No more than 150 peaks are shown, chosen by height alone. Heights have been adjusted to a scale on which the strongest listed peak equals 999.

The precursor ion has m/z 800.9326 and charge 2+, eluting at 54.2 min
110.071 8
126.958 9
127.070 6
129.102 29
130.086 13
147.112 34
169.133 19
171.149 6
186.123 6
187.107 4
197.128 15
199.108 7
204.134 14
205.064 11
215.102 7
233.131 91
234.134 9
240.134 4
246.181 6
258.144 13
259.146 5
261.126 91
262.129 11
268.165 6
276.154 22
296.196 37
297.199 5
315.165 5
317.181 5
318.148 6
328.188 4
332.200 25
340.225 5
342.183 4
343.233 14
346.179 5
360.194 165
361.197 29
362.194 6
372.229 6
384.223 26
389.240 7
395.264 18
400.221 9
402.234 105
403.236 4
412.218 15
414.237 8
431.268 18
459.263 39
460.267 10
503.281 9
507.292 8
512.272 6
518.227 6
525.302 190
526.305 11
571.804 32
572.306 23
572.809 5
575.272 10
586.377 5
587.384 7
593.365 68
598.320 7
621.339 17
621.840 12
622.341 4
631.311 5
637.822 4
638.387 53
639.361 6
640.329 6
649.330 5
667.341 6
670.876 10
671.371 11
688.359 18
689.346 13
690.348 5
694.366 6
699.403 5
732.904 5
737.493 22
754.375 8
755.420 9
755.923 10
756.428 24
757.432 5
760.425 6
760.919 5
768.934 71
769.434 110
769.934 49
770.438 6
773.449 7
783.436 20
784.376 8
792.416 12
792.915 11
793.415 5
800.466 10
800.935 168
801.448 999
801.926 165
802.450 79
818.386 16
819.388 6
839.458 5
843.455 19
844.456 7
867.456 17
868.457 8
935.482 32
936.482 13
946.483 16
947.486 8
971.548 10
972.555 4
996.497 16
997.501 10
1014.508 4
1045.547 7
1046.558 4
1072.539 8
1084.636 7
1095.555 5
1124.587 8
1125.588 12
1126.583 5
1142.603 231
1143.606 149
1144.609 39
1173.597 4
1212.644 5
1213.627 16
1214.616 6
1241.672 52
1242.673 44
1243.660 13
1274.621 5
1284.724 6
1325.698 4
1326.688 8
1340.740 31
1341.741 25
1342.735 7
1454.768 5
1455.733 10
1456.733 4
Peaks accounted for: 147.112 y(1) +K, 276.154 y(2) +E, 389.240 y(3) +I, 503.281 y(4) +N, 689.346 y(6) +GE, 818.386 y(7) +E, 946.483 y(8) +K, 1045.547 y(9) +V, 1142.603 y(10) +P, 571.804 y(10)++, 1241.672 y(11) +V, 621.339 y(11)++, 1340.740 y(12) +V, 670.876 y(12)++, 261.126 b(2) +M[+15.9949]I, 360.194 b(3) +V, 459.263 b(4) +V, 129.102 y(1)-H2O, 130.086 y(1)-NH3, 258.144 y(2)-H2O, 1124.587 y(10)-H2O, 197.128 b(2)-CH4SO, 296.196 b(3)-CH4SO, 342.183 b(3)-H2O, 395.264 b(4)-CH4SO, 233.131 a(2), 332.200 a(3), 431.268 a(4), 768.934 precursor-CH4SO++, 792.416 precursor-NH3++, 800.935 precursor++, 315.165 KEG internal, 414.237 VKEG internal, 640.329 PVKEGE internal, 234.134 a(2) iso1, 259.146 y(2)-H2O iso1, 262.129 b(2) iso1, 297.199 b(3)-CH4SO iso1, 361.197 b(3) iso1, 460.267 b(4) iso1, 572.306 y(10)++ iso1, 572.809 y(10)++ iso2, 621.840 y(11)++ iso1, 622.341 y(11)++ iso2, 690.348 y(6) iso1, 769.434 precursor-CH4SO++ iso1, 769.934 precursor-CH4SO++ iso2, 770.438 precursor-CH4SO++ iso3, 792.915 precursor-NH3++ iso1, 793.415 precursor-NH3++ iso2, 819.388 y(7) iso1, 947.486 y(8) iso1, 1046.558 y(9) iso1, 1143.606 y(10) iso1, 1144.609 y(10) iso2, 1242.673 y(11) iso1, 1341.741 y(12) iso1, 1342.735 y(12) iso2
Leading candidate: M[+15.9949]IVVPVKEGENIEK
Estimated confidence: very strong, 99%
Chemical formula: C70H121N17O23S
Calculated mass: 1599.8542 Da
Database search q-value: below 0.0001
Precursor neutral mass: 1599.851 Da
Residues the ladder does not order: M1-I2, G9-E10

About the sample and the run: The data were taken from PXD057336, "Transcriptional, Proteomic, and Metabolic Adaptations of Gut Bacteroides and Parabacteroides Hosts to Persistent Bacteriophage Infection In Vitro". The enzyme used for digestion was trypsin. Acquisition: HCD on Orbitrap Exploris 480.